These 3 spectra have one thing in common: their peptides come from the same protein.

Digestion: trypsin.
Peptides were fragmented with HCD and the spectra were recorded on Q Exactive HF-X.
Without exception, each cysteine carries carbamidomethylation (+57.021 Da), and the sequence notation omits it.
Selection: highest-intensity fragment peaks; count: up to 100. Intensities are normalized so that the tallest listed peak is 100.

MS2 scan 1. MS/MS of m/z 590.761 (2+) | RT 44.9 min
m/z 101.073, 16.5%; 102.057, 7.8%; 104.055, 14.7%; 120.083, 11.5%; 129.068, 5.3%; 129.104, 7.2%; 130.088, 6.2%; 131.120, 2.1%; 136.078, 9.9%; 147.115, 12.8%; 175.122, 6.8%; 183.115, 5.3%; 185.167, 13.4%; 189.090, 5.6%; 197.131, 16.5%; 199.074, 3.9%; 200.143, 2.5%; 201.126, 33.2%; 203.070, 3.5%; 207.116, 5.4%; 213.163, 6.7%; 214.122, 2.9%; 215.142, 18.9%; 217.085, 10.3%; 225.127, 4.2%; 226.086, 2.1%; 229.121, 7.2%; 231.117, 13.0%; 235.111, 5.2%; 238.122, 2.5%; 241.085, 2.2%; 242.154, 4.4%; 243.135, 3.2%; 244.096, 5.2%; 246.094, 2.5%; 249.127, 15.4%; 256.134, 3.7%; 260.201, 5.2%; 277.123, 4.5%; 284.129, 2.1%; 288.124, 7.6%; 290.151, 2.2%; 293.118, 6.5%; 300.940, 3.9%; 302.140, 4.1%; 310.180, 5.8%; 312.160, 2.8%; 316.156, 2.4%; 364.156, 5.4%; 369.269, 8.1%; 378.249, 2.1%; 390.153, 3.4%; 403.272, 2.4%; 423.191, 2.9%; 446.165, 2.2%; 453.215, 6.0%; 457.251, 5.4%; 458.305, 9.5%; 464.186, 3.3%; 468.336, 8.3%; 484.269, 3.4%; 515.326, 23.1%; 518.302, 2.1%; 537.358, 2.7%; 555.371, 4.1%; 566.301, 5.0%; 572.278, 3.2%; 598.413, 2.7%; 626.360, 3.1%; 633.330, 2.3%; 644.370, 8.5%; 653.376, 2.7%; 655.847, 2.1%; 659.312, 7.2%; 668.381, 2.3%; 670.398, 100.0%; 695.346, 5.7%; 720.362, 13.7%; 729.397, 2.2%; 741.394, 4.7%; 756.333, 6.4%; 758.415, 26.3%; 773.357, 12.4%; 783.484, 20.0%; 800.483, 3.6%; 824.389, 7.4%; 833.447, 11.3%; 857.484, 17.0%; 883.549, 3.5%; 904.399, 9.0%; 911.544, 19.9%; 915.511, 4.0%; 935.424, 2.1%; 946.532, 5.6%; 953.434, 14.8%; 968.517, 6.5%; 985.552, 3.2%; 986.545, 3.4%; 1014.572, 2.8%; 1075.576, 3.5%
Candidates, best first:
- EFMNSDFYK (prob. 0.99)
Assigned peaks:
102.06: a1
104.06: imm M
120.08: imm F
129.10: y1-H2O
130.09: y1-NH3
136.08: imm Y
147.12: y1
249.13: a2
277.12: b2
310.18: y2
390.15: b3-H2O
457.25: y3
572.28: y4
659.31: y5
756.33: y6-NH3
773.36: y6
904.40: y7
Likely interfering peptide: DIEEELYDR [z=2] - y1 175.12, b2 229.12, y2 290.15, y3 453.22, y4 566.30, y5 695.35, y6 824.39, y7 953.43

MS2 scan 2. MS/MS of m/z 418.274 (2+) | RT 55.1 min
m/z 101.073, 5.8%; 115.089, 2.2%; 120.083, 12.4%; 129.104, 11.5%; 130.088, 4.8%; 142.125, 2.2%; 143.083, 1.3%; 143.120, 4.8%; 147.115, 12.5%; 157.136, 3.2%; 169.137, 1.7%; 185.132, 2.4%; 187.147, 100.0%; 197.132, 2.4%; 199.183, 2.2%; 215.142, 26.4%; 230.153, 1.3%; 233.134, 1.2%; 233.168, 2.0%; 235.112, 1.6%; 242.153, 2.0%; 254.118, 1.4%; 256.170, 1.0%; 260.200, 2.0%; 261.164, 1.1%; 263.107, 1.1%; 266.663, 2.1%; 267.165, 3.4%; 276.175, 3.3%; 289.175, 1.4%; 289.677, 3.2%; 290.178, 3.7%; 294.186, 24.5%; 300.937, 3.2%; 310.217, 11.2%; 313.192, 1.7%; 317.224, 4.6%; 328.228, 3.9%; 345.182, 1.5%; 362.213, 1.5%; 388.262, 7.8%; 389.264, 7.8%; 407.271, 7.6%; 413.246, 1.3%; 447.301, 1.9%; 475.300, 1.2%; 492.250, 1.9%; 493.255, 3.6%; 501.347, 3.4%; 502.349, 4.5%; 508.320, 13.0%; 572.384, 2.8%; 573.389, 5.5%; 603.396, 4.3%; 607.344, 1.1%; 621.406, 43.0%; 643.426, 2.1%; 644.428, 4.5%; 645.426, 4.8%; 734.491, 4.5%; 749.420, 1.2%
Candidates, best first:
- TLLTIFK (prob. 0.99)
Assigned peaks:
120.08: imm F
129.10: y1-H2O
130.09: y1-NH3
147.12: y1
187.15: a2
197.13: b2-H2O
215.14: b2
233.17: internal-IF-CO
261.16: internal-IF
276.18: y2-H2O
294.19: y2
310.22: b3-H2O
328.23: b3
362.21: internal-TIF
407.27: y3
475.30: internal-LTIF
508.32: y4
603.40: y5-H2O
621.41: y5
734.49: y6

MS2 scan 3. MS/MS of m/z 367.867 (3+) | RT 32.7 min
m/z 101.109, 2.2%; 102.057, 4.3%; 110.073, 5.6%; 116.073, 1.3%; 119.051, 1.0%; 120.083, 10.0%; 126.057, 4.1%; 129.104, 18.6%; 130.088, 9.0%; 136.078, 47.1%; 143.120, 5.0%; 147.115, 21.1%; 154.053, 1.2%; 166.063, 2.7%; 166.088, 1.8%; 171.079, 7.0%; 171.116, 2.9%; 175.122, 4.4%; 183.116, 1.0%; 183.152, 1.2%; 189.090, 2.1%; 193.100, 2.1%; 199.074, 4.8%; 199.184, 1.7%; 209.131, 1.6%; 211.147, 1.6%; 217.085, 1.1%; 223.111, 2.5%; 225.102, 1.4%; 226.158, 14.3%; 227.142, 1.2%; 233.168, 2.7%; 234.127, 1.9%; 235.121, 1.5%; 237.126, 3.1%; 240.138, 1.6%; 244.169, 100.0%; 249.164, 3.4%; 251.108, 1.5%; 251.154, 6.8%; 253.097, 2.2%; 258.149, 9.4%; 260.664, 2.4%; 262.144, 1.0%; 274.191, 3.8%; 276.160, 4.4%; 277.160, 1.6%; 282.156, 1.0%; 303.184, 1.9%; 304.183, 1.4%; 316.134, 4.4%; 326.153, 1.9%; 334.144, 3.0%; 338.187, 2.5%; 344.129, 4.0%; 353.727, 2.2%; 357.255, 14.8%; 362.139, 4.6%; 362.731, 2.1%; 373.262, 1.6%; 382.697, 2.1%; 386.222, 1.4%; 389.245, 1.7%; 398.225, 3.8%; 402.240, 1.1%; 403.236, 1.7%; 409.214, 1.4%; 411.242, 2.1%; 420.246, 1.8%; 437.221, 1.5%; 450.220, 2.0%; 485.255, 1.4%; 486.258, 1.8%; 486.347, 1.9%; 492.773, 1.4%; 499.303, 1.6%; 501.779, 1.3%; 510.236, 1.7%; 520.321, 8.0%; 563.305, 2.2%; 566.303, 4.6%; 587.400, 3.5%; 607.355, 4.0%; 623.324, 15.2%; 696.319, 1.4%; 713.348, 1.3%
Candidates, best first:
- IHFSNNIEK (prob. 0.99)
Assigned peaks:
101.11: imm K
102.06: imm E
110.07: imm H
120.08: imm F
129.10: y1-H2O
130.09: y1-NH3
147.12: y1
234.13: b4-H2O++
251.15: b2
258.15: y2-H2O
276.16: y2
389.25: y3
398.23: b3
485.26: b4
486.26: y4-NH3
696.32: b6-NH3
713.35: b6

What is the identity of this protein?
Uncharacterized protein (CNY62_02905, A0A291BW23, Brochothrix thermosphacta).

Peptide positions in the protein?
IHFSNNIEK (156-164), TLLTIFK (512-518), EFMNSDFYK (965-973).

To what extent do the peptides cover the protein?
Of 1141 residues, they cover 25 (2%).